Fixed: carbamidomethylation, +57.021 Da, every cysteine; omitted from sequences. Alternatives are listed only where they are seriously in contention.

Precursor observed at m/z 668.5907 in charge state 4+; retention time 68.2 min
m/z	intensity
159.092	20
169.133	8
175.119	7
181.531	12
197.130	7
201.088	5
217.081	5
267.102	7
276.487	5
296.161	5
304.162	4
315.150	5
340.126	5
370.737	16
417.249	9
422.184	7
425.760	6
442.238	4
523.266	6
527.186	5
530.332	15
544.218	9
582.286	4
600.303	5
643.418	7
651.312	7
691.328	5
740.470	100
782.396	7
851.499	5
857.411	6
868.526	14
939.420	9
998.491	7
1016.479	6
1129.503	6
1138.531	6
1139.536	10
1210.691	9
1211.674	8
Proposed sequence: QIAEGTSISEMWQNDLQPLLIER
Reliability: 0.99
Modified residues: none; Error: +0.5 ppm; Explained intensity: 68%; Bond coverage: 11 of 22; Source protein: Glutaminyl-peptide cyclotransferase (QPCT, Q16769); Taxon: Homo sapiens; Precursor neutral mass: 2670.334 Da; Order not shown by the fragments: Q1-E4, G5-T6, S7-E10, M11-Q13, N14-L16
Explained peaks: immonium W 159.092 | y1 175.119 | internal AE 201.088 | internal SE 217.081 | b3-NH3 296.161 | y2 304.162 | y6++ 370.737 | y3 417.249 | y7-H2O++ 425.760 | b4 442.238 | y4 530.332 | internal WQND 544.218 | b6-H2O 582.286 | b6 600.303 | y5 643.418 | y6 740.470 | b8-H2O 782.396 | y7-NH3 851.499 | y7 868.526 | b10-H2O 998.491 | b10 1016.479 | y10 1210.691

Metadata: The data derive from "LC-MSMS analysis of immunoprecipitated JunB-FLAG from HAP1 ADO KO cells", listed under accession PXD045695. The sample comes from Homo sapiens. Sample details: strain: HAP1; material: cells; genotype: ADO knockout, transfected with JUNB-FLAG plasmid; health: chronic myelogenous leukemia derived cell line; treatment: non-targeting control siRNA; dose: 25 nM siRNA; medium: IMDM; extract: JUNB-FLAG immunoprecipitation (Flag-Trap), Arg-C digest. Measured on Orbitrap Eclipse (HCD).